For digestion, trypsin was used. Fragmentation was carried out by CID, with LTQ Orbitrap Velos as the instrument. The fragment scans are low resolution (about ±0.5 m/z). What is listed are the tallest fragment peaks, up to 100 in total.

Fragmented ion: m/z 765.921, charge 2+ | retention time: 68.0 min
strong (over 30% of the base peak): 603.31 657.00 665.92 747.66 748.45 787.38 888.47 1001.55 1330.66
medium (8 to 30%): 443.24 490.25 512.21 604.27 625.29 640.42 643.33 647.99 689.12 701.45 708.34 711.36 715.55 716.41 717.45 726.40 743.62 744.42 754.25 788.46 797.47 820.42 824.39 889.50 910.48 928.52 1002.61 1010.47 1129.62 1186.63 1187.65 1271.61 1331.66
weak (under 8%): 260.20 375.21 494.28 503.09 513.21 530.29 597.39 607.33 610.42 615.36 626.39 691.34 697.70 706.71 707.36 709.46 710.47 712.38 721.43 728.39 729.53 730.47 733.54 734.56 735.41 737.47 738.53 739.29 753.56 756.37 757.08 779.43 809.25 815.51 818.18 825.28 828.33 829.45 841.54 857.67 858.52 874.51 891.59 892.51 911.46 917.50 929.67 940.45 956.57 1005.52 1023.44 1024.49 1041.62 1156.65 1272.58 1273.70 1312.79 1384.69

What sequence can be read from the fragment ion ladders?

From precursor m/z 765.921 and charge 2+, the neutral mass comes to 1529.827 Da.

y ladder from the C-terminus, baseline water + proton = 19.018:
y2 260.20: +241.18 = a gap consistent with K/Q + L/I
y3 375.21: +115.01 = D
y4 490.25: +115.04 = D
y5 603.31: +113.06 = L/I
y6 716.41: +113.10 = L/I
y7 787.38: +70.97 = A
y8 888.47: +101.09 = T
y9 1001.55: +113.08 = L/I
y10 1129.62: +128.07 = K/Q
y11 1186.63: +57.01 = G
y12 1273.70: +87.07 = S
y13 1330.66: +56.96 = G
MH+ minus the last y ion: 200.17 = a gap consistent with A + E, or C + P, or L/I + S, or T + V

b series, read from the N-terminus, starting from a proton (1.007):
b? 530.29: +529.28 = an unread stretch
b? 643.33: +113.04 = L/I
b? 744.42: +101.09 = T
b? 815.51: +71.09 = A
b? 928.52: +113.01 = L/I
b? 1041.62: +113.10 = L/I
b? 1156.65: +115.03 = D
b? 1271.61: +114.96 = D
b? 1384.69: +113.08 = L/I
The gap from the last b ion to the whole peptide (MH+, less water) is 128.13, which corresponds to K/Q

So far the sequence reads (200.17 Da)GSG(K/Q)LTALLDDL(K/Q), with masses in place of the unread parts. Each L may be isoleucine.

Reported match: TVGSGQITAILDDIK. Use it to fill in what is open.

200.17 = TV (calculated 200.116)
Total: 1529.830 Da calculated, 1529.827 Da from the precursor.

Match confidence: 0.99
Ion assignments:
  260.20 y2
  375.21 y3
  490.25 y4
  512.21 b6-18
  530.29 b6
  603.31 y5
  604.27 y5 isotope
  615.36 a7
  625.29 b7-18
  643.33 b7
  657.00 y13-18^2
  665.92 y13^2
  715.55 y14^2
  716.41 y6
  717.45 y6 isotope
  726.40 b8-18
  744.42 b8
  787.38 y7
  788.46 y7 isotope
  797.47 b9-18
  815.51 b9
  888.47 y8
  889.50 y8 isotope
  910.48 b10-18
  928.52 b10
  929.67 b10 isotope
  1001.55 y9
  1002.61 y9 isotope
  1041.62 b11
  1129.62 y10
  1156.65 b12
  1186.63 y11
  1187.65 y11 isotope
  1271.61 b13
  1272.58 b13 isotope
  1273.70 y12
  1312.79 y13-18
  1330.66 y13
  1331.66 y13 isotope
  1384.69 b14